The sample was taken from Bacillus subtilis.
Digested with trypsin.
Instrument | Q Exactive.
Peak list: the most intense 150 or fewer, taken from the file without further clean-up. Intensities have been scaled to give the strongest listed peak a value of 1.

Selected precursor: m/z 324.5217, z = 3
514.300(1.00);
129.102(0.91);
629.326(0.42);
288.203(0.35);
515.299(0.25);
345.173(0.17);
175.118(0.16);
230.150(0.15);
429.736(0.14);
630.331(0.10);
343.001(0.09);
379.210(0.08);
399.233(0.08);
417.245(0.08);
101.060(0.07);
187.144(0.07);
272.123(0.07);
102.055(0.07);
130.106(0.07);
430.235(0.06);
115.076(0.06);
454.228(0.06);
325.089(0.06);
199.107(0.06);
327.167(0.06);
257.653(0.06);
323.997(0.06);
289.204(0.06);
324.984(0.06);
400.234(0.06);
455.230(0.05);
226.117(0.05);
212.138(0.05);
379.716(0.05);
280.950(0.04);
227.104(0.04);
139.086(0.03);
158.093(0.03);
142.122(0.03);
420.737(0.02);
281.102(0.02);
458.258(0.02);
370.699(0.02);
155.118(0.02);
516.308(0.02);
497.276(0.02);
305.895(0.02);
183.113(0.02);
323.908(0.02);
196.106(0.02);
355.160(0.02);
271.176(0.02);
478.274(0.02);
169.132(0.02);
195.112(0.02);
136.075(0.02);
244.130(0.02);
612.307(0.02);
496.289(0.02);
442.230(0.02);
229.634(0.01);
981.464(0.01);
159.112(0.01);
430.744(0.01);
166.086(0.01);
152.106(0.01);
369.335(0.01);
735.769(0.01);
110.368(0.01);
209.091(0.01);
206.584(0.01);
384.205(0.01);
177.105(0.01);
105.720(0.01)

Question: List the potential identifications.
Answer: LTKDPELR
Confidence: 99%

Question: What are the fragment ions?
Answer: {"175.118": "y1 +R", "288.203": "y2 +L", "417.245": "y3 +E", "514.300": "y4 +P", "257.653": "y4^2", "629.326": "y5 +D", "379.210": "y6^2 +K", "429.736": "y7^2 +T", "458.258": "b4", "229.634": "b4^2", "158.093": "y1-NH3", "271.176": "y2-NH3", "399.233": "y3-H2O", "496.289": "y4-H2O", "497.276": "y4-NH3", "612.307": "y5-NH3", "370.699": "y6-NH3^2", "420.737": "y7-H2O^2", "187.144": "a2", "199.107": "int. PE-CO", "209.091": "int. PE-H2O", "212.138": "int. TK-H2O", "227.104": "int. PE", "230.150": "int. TK", "244.130": "int. KD", "442.230": "int. TKDP", "102.055": "Imm-E", "289.204": "y2 M+1", "379.716": "y6^2 M+1", "430.235": "y7^2 M+1", "515.299": "y4 M+1", "630.331": "y5 M+1"}

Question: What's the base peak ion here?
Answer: The peak at m/z 514.300 comes from y4, that is, the last 4 residues (PELR), charge 1+.